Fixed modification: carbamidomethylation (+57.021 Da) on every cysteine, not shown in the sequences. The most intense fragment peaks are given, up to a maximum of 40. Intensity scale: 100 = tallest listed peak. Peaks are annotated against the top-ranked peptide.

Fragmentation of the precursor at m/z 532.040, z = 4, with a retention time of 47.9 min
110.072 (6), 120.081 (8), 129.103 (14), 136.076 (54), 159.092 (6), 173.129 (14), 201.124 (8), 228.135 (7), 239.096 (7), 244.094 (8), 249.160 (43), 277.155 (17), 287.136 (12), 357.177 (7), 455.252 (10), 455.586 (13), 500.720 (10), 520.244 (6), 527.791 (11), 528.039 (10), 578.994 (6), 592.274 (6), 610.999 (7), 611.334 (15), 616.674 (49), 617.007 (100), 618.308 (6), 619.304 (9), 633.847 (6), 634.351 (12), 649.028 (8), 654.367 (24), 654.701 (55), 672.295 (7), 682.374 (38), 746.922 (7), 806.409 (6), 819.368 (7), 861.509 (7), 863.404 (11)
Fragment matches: {"y3": 287.136, "y7": 806.409, "y11^2+": 633.847, "y12^2+": 682.374, "y12^3+": 455.252, "y16^3+": 617.007, "y17^3+": 654.701, "b2": 277.155, "a2": 249.160, "imm(H)": 110.072, "imm(Y)": 136.076, "y12^3+ M+1": 455.586}
Sequence: YLN(deam)EIKPPIIHYDLKPGN
Certainty: 0.75
Lower-ranked matches: YLNEIKPPIIHYDLKPGN picked at isotope +1 (0.15)
Deamidation and a 13C precursor both add about 1 Da.
Neutral mass: 2124.131 Da

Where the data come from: This one is from Homo sapiens. Fragmentation: HCD.